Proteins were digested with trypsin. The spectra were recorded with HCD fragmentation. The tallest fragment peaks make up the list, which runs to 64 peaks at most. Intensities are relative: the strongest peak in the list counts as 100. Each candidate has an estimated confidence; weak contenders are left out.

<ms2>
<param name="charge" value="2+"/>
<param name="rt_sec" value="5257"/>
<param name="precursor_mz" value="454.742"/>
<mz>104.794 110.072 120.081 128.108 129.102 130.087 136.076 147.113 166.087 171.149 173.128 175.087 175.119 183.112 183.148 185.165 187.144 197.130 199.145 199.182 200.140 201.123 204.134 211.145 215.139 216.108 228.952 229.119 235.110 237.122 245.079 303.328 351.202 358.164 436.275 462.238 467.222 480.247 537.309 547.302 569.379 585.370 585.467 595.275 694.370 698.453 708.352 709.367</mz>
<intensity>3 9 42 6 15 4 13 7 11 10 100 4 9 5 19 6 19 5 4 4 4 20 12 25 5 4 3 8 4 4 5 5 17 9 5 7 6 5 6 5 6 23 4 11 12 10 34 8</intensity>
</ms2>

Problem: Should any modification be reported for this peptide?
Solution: No.

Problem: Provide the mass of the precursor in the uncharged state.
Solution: 907.469 Da; that is (m/z − 1.00728) times 2.

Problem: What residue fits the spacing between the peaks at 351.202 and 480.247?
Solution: They sit 129.045 apart, and that matches glutamate (E) (residue mass 129.043).

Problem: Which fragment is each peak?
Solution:
imm. F	120.081
y1-H2O	129.102
y1-NH3	130.087
y1	147.113
a2	173.128
b2-H2O	183.112
b2	201.123
y2	204.134
int(LD)	229.119
int(DE)	245.079
y3	351.202
y4-H2O	462.238
y4	480.247
y5	595.275
y6	708.352

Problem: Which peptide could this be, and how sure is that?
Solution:
  SILDEFGK - almost certain, 99%

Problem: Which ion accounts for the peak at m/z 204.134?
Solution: That peak, m/z 204.134, is y2: the last 2 residues (GK), charge 1+.